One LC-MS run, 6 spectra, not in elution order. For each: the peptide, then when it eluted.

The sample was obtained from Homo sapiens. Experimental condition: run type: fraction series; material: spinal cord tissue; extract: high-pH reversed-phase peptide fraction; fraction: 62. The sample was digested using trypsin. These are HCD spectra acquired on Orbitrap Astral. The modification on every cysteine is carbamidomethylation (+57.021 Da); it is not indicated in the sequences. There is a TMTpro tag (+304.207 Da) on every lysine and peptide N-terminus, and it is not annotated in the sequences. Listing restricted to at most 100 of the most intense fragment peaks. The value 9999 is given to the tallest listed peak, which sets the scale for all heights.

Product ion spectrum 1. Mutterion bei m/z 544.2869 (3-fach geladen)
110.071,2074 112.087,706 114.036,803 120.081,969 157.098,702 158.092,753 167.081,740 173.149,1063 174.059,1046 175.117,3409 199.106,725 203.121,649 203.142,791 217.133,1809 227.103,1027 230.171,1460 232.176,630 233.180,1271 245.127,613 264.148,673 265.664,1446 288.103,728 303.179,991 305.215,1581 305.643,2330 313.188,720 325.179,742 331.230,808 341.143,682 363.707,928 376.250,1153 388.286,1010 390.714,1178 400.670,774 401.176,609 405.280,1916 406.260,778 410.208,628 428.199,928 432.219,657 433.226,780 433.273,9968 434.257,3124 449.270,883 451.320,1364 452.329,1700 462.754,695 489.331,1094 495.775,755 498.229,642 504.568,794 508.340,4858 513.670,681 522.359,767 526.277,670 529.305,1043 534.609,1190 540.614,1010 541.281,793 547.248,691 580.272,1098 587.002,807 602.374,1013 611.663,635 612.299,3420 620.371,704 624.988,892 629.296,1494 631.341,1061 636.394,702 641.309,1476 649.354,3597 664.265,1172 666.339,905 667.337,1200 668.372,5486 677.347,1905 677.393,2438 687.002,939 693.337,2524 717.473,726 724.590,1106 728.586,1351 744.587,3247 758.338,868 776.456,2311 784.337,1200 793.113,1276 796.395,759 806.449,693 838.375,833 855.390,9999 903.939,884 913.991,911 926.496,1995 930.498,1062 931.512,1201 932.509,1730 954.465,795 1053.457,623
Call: QPFVPENNPER - 0.99
Peaks accounted for: [(112.087, "imm R-NH3"), (120.081, "imm F"), (158.092, "y1-NH3"), (175.117, "y1"), (305.215, "cleaved tag"), (341.143, "PEN internal"), (405.280, "a1"), (428.199, "y7++"), (433.273, "b1"), (498.229, "y4-NH3"), (629.296, "y5"), (677.393, "b3"), (758.338, "y6"), (776.456, "b4"), (838.375, "y7-NH3"), (855.390, "y7"), (954.465, "y8")]
RT (min): 3.4

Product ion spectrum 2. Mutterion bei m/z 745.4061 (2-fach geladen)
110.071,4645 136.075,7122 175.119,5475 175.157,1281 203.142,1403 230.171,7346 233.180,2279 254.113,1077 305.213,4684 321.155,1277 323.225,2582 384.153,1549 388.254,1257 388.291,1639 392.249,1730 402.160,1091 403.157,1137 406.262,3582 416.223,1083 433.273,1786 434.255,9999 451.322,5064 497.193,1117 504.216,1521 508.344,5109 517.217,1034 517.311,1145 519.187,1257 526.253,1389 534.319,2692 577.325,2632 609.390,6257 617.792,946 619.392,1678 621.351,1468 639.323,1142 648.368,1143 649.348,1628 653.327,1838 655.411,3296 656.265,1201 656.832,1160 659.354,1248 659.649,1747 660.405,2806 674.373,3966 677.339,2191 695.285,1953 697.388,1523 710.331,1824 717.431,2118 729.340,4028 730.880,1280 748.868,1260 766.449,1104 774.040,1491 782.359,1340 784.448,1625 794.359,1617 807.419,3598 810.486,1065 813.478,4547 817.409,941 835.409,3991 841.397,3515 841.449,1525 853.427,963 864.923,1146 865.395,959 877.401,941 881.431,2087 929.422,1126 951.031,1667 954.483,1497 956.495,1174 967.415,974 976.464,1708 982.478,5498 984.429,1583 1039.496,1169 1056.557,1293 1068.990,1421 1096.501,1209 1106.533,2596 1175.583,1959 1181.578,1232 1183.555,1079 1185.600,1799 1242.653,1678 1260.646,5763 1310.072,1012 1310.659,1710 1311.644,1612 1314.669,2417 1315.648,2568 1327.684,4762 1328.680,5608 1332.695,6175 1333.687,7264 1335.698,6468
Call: EQDGFTGK - 0.95
Peaks accounted for: [(305.213, "cleaved tag"), (406.262, "a1"), (434.255, "b1"), (451.322, "y1"), (508.344, "y2"), (534.319, "a2"), (609.390, "y3"), (649.348, "a3"), (677.339, "b3"), (813.478, "y5"), (881.431, "b5"), (954.483, "a6"), (982.478, "b6"), (1039.496, "b7"), (1056.557, "y7")]
RT (min): 2.8

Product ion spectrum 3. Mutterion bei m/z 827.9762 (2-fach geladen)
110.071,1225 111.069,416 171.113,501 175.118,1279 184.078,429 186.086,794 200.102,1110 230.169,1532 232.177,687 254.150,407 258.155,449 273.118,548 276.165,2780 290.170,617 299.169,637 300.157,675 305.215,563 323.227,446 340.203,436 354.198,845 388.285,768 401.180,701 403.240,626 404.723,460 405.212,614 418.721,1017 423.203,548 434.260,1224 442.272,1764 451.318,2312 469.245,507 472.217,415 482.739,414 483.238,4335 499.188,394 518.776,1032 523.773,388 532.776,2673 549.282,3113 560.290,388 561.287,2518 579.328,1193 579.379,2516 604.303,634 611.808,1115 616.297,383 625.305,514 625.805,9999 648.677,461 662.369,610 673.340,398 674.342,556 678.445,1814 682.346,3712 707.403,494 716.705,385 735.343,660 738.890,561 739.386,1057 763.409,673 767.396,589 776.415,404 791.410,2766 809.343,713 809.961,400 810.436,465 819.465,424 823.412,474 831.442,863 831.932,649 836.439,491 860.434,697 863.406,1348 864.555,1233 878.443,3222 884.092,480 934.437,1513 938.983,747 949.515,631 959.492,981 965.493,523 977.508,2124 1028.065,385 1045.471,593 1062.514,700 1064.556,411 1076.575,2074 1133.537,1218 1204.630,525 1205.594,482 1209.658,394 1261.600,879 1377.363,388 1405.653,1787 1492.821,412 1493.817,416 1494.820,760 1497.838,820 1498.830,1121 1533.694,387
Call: EDLESVVQK - 0.99
Peaks accounted for: [(305.215, "cleaved tag"), (434.260, "b1"), (451.318, "y1"), (549.282, "b2"), (579.379, "y2"), (662.369, "b3"), (678.445, "y3"), (763.409, "a4"), (791.410, "b4"), (819.465, "precursor-NH3++"), (860.434, "b5-H2O"), (864.555, "y5"), (878.443, "b5"), (949.515, "a6"), (959.492, "b6-H2O"), (977.508, "b6"), (1076.575, "b7"), (1204.630, "b8")]
RT (min): 6.5

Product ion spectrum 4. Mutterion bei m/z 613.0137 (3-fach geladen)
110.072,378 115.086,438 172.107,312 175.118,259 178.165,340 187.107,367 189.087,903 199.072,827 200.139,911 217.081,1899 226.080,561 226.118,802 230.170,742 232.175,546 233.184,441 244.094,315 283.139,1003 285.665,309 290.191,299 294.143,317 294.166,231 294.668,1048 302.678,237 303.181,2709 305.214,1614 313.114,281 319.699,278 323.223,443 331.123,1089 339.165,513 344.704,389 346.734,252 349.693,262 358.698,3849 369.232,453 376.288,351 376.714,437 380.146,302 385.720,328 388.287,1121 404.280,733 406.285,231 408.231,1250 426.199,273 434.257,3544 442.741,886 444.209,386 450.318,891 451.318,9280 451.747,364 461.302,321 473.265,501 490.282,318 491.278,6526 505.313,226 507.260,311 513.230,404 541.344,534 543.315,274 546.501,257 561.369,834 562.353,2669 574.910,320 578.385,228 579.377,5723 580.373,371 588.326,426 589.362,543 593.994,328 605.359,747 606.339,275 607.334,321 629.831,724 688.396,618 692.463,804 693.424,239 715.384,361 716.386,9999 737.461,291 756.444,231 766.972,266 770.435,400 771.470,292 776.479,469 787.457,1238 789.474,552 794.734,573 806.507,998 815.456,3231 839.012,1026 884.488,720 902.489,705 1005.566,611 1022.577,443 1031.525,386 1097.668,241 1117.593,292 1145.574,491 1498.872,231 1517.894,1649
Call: EGPQVSENLQK - 0.99
Peaks accounted for: [(187.107, "VS internal"), (189.087, "SE-CO internal"), (199.072, "SE-H2O internal"), (217.081, "SE internal"), (226.080, "EN-H2O internal"), (226.118, "PQ internal"), (244.094, "EN internal"), (283.139, "GPQ internal"), (290.191, "y2++"), (305.214, "cleaved tag"), (313.114, "SEN-H2O internal"), (331.123, "SEN internal"), (346.734, "y3++"), (434.257, "b1"), (444.209, "QVSE internal"), (451.318, "y1"), (473.265, "b2-H2O"), (491.278, "b2"), (561.369, "y2-H2O"), (562.353, "y2-NH3"), (579.377, "y2"), (588.326, "b3"), (607.334, "precursor-NH3+++"), (688.396, "a4"), (692.463, "y3"), (716.386, "b4"), (787.457, "a5"), (789.474, "y4-NH3"), (806.507, "y4"), (815.456, "b5"), (884.488, "b6-H2O"), (902.489, "b6"), (1022.577, "y6"), (1031.525, "b7"), (1145.574, "b8")]
RT (min): 3.8

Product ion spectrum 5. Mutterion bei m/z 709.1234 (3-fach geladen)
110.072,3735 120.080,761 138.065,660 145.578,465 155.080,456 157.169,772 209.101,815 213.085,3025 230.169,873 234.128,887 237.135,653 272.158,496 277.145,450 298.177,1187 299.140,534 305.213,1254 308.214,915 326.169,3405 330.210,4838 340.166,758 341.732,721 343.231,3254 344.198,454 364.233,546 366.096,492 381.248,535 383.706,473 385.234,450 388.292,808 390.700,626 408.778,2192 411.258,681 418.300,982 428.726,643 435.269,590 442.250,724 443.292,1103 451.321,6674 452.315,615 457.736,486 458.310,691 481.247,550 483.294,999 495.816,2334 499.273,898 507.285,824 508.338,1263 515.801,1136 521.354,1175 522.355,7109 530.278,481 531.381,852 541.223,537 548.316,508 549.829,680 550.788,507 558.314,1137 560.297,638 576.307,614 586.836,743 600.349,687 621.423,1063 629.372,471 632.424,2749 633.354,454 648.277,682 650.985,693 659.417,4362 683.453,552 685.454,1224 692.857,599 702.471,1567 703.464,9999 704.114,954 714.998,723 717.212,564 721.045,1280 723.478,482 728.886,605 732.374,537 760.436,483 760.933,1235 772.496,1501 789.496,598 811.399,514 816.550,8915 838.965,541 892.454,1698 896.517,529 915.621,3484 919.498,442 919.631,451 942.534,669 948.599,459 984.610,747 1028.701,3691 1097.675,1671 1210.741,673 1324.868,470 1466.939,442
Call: LLTALVLPDLLHAK - 0.99
Peaks accounted for: [(110.072, "imm H"), (209.101, "HA internal"), (213.085, "PD internal"), (305.213, "cleaved tag"), (326.169, "LPD internal"), (330.210, "y3++"), (364.233, "LLH internal"), (418.300, "b1"), (435.269, "LLHA internal"), (443.292, "y5++"), (451.321, "y1"), (522.355, "y2"), (531.381, "b2"), (632.424, "b3"), (659.417, "y3"), (685.454, "b4-H2O"), (703.464, "b4"), (772.496, "y4"), (789.496, "y12-NH3++"), (816.550, "b5"), (915.621, "b6"), (1028.701, "b7"), (1097.675, "y7"), (1210.741, "y8"), (1466.939, "b11")]
RT (min): 15.5

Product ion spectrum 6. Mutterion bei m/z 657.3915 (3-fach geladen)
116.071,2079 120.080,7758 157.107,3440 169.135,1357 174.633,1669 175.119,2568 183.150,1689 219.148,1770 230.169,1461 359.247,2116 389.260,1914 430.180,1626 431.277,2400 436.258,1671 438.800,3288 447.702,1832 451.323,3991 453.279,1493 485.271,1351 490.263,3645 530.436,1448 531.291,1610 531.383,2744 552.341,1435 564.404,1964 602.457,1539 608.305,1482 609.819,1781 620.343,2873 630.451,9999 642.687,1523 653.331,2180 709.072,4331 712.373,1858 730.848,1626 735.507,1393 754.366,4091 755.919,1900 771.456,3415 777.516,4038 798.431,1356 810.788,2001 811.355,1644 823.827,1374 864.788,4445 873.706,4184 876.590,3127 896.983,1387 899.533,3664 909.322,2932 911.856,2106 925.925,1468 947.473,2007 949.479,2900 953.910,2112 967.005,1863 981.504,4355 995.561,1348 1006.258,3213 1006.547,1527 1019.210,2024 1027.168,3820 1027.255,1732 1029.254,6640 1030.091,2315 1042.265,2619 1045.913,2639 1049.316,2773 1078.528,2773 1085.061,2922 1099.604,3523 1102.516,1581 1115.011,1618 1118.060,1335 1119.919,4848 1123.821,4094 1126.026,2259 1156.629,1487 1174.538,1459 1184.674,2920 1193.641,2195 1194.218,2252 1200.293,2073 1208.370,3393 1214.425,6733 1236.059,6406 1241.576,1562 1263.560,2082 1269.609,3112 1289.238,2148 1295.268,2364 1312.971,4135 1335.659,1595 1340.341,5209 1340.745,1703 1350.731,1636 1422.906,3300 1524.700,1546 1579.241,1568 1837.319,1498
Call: LIVFVIGGITYSEVR - 0.99
Peaks accounted for: [(120.080, "imm F"), (157.107, "y1-H2O"), (175.119, "y1"), (490.263, "y4"), (531.383, "b2"), (602.457, "a3"), (630.451, "b3"), (653.331, "y5"), (754.366, "y6"), (777.516, "b4"), (876.590, "b5"), (981.504, "y9"), (1193.641, "y11"), (1340.745, "y12")]
RT (min): 16.1